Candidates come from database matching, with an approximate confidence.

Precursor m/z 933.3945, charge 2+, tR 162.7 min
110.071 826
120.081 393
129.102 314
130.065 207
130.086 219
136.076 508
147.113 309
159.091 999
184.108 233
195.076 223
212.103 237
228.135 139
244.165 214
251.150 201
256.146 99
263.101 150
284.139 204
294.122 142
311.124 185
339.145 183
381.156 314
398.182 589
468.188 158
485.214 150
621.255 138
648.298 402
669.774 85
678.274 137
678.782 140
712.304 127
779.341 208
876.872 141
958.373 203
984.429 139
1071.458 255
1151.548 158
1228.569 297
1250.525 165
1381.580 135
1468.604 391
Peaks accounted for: 159.091 imm(W), 110.071 imm(H), 398.182 b3, 136.076 imm(Y), 648.298 y5, 1468.604 y12, 381.156 b3-17, 212.103 b2, 184.108 a2, 195.076 b2-17, 779.341 y6, 284.139 internal PW, 251.150 internal HI, 311.124 y2, 1250.525 y10, 468.188 b4-17, 485.214 b4, 228.135 internal NL, 678.274 b11^2, 1381.580 y11, 256.146 internal PW-28, 669.774 b11-17^2
Leading candidate: NPWSMDENLMHISYE (secure)
Molecular formula: C81H116N20O27S2
Calculated mass: 1864.7760 Da
Mass error: -0.8 ppm
Protein: Argininosuccinate synthase (ASS1, P00966)
Position in protein: 177-191
Protein's organism: Homo sapiens
Order not shown by the fragments: N1-P2, D6-L9, I12-S13, Y14-E15

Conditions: The sample analysed here came from Homo sapiens. The sample: method: Q Exactive, LC-MS/MS. How were the ions fragmented? By HCD.